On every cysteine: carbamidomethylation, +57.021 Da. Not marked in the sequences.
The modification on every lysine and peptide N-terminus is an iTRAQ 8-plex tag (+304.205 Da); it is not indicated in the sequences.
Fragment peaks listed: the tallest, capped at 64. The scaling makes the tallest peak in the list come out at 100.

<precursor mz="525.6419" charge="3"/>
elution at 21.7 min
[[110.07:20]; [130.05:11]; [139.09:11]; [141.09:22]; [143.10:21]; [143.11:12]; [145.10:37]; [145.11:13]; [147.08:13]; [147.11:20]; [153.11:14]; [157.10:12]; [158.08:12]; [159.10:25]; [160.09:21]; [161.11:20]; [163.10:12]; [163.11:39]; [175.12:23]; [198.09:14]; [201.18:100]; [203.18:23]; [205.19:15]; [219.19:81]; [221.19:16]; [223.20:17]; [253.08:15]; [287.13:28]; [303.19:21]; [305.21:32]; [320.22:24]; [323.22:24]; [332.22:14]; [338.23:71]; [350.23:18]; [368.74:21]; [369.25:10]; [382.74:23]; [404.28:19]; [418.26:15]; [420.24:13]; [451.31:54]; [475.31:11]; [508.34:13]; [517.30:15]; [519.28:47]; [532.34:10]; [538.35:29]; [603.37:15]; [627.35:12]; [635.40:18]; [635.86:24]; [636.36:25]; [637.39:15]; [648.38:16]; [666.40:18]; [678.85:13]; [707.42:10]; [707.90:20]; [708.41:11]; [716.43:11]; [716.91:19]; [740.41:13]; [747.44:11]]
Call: RGFVASDSK (confidence 90%)
Mods: only the fixed ones; Monoisotopic mass: 1573.9038 Da; Precursor error: +0.1 ppm; Explained intensity: 15%; Bond coverage: 4 of 8
Assigned peaks:
382.74,b4++
418.26,b5++
451.31,y1+
519.28,b7++
538.35,y2+
648.38,b3-NH3+
740.41,y4+
747.44,b4-NH3+

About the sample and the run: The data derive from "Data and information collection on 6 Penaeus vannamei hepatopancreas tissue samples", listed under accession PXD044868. Taxon: Penaeus vannamei. Experimental condition: material: hepatopancreas; treatment: white spot syndrome virus infection; time: 12 h post infection. Digested with trypsin. Instrument of acquisition: Q Exactive HF.